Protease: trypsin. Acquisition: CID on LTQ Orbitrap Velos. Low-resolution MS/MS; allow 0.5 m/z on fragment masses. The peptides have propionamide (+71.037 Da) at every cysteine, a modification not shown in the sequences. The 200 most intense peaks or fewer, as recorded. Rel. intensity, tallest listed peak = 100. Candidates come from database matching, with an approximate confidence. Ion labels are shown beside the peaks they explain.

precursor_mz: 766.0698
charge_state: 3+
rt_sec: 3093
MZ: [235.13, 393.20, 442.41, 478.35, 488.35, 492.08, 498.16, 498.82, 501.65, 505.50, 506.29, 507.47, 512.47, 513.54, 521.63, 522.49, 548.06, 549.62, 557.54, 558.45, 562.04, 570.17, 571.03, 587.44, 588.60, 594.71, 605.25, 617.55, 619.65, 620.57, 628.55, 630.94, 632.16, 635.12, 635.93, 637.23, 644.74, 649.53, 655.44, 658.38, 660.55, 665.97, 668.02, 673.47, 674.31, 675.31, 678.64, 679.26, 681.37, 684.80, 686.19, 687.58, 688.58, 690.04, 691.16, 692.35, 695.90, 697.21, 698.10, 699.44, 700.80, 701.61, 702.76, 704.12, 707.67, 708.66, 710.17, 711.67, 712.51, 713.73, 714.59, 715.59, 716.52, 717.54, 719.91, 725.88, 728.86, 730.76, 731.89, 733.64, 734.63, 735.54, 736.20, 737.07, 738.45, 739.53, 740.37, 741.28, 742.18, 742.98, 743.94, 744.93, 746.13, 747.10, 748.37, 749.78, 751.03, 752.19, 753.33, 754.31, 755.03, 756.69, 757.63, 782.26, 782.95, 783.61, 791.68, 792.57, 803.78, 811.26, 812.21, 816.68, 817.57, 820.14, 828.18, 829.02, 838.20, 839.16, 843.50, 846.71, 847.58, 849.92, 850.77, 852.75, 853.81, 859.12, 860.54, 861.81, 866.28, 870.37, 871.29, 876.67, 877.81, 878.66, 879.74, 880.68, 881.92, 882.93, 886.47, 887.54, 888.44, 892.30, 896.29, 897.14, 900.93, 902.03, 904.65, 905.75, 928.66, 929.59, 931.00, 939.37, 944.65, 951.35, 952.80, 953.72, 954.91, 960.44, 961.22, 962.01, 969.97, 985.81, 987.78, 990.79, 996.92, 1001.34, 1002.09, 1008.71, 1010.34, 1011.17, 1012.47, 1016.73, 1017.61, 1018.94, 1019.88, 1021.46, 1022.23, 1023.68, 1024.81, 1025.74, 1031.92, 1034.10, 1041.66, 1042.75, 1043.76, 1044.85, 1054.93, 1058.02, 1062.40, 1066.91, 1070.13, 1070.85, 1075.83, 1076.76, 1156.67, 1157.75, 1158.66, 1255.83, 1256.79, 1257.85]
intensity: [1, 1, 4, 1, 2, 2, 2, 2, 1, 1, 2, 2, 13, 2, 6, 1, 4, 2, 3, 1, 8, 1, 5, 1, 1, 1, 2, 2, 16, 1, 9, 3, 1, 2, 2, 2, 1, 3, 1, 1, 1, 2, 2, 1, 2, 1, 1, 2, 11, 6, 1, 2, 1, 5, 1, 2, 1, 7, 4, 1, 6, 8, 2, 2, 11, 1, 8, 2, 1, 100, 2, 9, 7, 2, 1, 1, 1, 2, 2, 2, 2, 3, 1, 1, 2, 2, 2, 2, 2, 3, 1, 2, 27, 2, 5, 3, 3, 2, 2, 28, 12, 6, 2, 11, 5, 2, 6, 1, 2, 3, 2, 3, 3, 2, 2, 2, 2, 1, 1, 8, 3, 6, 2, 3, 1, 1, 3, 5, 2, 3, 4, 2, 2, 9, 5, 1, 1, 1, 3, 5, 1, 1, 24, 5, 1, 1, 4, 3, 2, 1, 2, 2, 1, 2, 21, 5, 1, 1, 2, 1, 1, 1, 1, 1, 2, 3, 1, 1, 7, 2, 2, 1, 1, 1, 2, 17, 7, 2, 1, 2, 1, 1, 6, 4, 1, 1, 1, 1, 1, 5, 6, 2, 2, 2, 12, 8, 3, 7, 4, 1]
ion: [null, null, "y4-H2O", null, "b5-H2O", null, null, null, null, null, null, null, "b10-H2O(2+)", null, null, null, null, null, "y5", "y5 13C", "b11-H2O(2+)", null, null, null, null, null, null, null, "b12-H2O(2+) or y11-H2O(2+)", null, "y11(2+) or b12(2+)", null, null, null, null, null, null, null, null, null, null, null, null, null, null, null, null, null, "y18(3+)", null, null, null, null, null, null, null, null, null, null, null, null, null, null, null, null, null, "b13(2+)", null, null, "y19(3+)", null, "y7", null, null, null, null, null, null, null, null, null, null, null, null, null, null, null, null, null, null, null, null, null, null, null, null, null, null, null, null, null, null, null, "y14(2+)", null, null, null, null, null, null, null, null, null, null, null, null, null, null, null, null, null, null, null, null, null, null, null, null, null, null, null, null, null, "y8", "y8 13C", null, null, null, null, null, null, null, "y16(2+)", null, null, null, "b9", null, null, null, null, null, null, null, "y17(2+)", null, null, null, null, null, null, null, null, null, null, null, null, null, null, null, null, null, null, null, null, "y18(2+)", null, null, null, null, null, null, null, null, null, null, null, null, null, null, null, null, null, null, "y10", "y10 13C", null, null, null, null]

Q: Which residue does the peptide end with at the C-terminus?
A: K = lysine.

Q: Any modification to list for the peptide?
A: None to report.

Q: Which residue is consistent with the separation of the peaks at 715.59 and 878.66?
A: The gap amounts to 163.07; the matching residue is tyrosine (Y) at residue mass 163.06.

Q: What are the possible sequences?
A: ASPHLVEGLHVDYYGTPTVLK 0.99

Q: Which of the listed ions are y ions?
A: y5, y7, y8, y10, y14, y16, y17, y18 and y19.

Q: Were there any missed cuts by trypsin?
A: Count: 0.

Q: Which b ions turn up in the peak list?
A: b9 and b13.

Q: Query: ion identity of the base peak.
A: m/z: 713.73 | Ion: y19(3+) | Description: the last 19 residues (PHLVEGLHVDYYGTPTVLK), charge 3+